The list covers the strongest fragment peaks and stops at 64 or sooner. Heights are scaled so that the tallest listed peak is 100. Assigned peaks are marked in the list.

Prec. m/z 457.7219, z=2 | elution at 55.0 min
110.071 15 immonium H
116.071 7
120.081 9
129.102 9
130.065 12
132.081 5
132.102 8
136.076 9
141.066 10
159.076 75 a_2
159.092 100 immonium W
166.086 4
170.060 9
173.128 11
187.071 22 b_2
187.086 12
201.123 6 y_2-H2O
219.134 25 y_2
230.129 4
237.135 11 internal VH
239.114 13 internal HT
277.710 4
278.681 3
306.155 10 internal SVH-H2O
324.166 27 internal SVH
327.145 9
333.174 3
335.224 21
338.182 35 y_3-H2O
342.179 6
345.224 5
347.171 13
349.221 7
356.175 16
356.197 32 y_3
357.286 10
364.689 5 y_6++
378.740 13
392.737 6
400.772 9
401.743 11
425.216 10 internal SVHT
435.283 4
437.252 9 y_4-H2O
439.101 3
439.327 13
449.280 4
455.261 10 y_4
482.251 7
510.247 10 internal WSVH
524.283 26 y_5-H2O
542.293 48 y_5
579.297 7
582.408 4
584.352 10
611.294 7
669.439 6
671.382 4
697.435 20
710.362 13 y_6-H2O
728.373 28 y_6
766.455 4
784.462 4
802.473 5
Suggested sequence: DAWSVHTV
Confidence in the match: 99%
Mods: none
Elemental formula: C41H59N11O13
Monoisotopic mass: 913.4294 Da
Precursor mass error: -0.1 ppm
Share of listed intensity explained: 60%
Bond coverage: 5 of 7
Precursor neutral mass: 913.429 Da
Residues whose order the peaks leave open: D1-A2, T7-V8

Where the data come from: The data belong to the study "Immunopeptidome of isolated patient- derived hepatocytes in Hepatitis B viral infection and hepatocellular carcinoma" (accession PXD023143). Organism(s): Homo sapiens. Recorded for this sample: extract: HLA-I bound peptides (immunoprecipitation). Proteolytic digestion was not part of the sample preparation. The instrument was Orbitrap Fusion Lumos, and the fragmentation method was HCD.